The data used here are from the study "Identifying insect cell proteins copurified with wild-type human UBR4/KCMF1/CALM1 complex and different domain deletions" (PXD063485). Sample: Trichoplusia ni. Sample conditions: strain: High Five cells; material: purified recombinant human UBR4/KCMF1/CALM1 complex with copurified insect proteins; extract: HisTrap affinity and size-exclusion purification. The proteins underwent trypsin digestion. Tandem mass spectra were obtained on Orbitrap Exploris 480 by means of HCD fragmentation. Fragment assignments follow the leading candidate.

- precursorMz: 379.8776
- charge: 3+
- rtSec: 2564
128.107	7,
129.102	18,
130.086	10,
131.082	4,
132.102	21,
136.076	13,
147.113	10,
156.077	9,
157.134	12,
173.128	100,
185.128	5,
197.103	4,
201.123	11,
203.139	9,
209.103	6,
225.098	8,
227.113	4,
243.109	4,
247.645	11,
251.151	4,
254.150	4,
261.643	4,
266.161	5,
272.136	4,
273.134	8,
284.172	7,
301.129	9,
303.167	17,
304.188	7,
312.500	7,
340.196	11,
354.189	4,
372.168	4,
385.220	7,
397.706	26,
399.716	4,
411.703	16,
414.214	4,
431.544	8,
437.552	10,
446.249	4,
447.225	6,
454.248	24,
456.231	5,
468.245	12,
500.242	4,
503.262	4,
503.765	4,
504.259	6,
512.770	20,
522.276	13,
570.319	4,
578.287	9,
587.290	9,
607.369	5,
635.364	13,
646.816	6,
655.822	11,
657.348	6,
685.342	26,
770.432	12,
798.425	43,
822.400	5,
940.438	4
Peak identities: 132.102 -> y1, 136.076 -> Y immonium, 185.128 -> y2-H2O, 201.123 -> a2, 203.139 -> y2, 261.643 -> b4++, 340.196 -> y3, 372.168 -> int(YHA), 385.220 -> b3, 399.716 -> b6++, 414.214 -> int(HLY), 468.245 -> b7++, 503.262 -> y4, 503.765 -> b8++, 512.770 -> y8++, 522.276 -> b4, 570.319 -> int(RHLY), 607.369 -> a5, 635.364 -> b5, 770.432 -> a6, 798.425 -> b6
Candidate: IDRHLYHAL (prob. 99%)
Chemical formula: C52H80N16O13; Calculated mass: 1136.6091 Da; Precursor error: +1.7 ppm; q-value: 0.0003; Organism: Trichoplusia ni; Cleavage: one end was not made by the enzyme; Order not shown by the fragments: D2-R3